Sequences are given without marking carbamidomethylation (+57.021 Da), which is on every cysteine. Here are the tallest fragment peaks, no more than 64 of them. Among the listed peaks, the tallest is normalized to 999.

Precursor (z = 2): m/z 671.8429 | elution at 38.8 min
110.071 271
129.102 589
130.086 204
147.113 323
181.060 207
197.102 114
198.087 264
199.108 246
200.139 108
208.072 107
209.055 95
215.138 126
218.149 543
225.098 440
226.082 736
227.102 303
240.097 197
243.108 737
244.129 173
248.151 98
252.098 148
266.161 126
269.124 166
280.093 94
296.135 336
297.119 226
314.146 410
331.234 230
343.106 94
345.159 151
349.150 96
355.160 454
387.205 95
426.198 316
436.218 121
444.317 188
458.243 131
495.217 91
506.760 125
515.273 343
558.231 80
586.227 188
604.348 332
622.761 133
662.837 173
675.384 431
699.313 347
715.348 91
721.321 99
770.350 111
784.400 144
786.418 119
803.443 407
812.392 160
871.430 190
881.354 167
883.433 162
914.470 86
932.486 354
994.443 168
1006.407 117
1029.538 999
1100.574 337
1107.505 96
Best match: QNAPEQACLLAK, probability 99%
Modified residues: only the fixed ones; Precursor mass error: +0.1 ppm; Explained intensity: 75%; From protein: 14-3-3 protein eta (YWHAH, Q04917)
Peak assignments: {"129.102": "y1-H2O", "130.086": "y1-NH3", "147.113": "y1", "199.108": "int(PE-CO)", "200.139": "y2-H2O", "218.149": "y2", "225.098": "b2-H2O", "226.082": "b2-NH3", "227.102": "int(PE)", "243.108": "b2", "296.135": "b3-H2O", "297.119": "b3-NH3", "314.146": "b3", "331.234": "y3", "345.159": "int(ACL)", "355.160": "int(PEQ)", "387.205": "int(CLL)", "426.198": "int(APEQ)", "444.317": "y4", "458.243": "int(ACLL)", "506.760": "y9-NH3²⁺", "515.273": "y9²⁺", "586.227": "int(PEQAC)", "604.348": "y5", "662.837": "prec-H2O²⁺", "675.384": "y6", "699.313": "int(PEQACL)", "721.321": "b7-H2O", "786.418": "y7-NH3", "803.443": "y7", "881.354": "b8-H2O", "914.470": "y8-H2O", "932.486": "y8", "994.443": "b9-H2O", "1029.538": "y9", "1100.574": "y10"}

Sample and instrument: Derived from Homo sapiens. Conditions of this sample: clinical group: histologically normal; time: adult; material: B cells; extract: basic reversed-phase peptide fractionation; method: basic reversed-phase fractionation, LTQ Orbitrap Elite; fraction: 22. Fragment ions were generated by HCD.